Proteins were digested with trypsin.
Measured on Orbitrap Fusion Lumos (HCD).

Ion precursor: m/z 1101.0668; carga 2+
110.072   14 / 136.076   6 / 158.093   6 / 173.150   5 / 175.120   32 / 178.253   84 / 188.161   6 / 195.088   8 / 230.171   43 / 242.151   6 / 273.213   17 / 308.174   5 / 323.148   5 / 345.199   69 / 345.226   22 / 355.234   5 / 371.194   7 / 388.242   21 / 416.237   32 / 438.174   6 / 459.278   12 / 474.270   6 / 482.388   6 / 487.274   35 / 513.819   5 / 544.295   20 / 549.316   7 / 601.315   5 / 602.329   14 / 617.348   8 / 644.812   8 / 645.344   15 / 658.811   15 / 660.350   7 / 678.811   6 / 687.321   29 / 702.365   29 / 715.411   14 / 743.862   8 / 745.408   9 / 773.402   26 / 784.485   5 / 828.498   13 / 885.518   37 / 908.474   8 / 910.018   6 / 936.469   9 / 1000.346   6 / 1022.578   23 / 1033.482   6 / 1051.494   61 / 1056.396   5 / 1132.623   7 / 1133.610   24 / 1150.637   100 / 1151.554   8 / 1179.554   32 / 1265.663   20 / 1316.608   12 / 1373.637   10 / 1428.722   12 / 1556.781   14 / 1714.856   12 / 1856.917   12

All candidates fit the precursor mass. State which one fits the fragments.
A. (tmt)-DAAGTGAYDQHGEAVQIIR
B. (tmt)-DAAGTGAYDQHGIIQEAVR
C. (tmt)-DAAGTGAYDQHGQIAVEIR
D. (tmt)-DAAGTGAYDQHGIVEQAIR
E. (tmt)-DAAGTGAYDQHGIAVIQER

Answer B: (tmt)-DAAGTGAYDQHGIIQEAVR.

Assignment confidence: 99%
Assignments: 110.07 = immonium H, 136.08 = immonium Y, 158.09 = y1-NH3, 175.12 = y1, 195.09 = internal-HG, 230.17 = whole tag, 242.15 = internal-IQ, 308.17 = internal-HGI, 323.15 = internal-QHG, 345.20 = b1, 345.23 = y3, 355.23 = internal-IIQ, 371.19 = internal-IQE, 388.24 = a2, 416.24 = b2, 438.17 = internal-DQHG, 459.28 = a3, 474.27 = y4, 487.27 = b3, 544.30 = b4, 602.33 = y5, 617.35 = a5, 645.34 = b5, 658.81 = b11^2+, 678.81 = b12-NH3^2+, 687.32 = b12^2+, 702.37 = b6, 715.41 = y6, 743.86 = b13^2+, 745.41 = a7, 773.40 = b7, 828.50 = y7, 885.52 = y8, 908.47 = a8, 936.47 = b8, 1022.58 = y9, 1033.48 = b9-H2O, 1051.49 = b9, 1132.62 = y10-H2O, 1133.61 = y10-NH3, 1150.64 = y10, 1151.55 = a10, 1179.55 = b10, 1265.66 = y11, 1316.61 = b11, 1373.64 = b12, 1428.72 = y12, 1556.78 = y14, 1714.86 = y16, 1856.92 = b16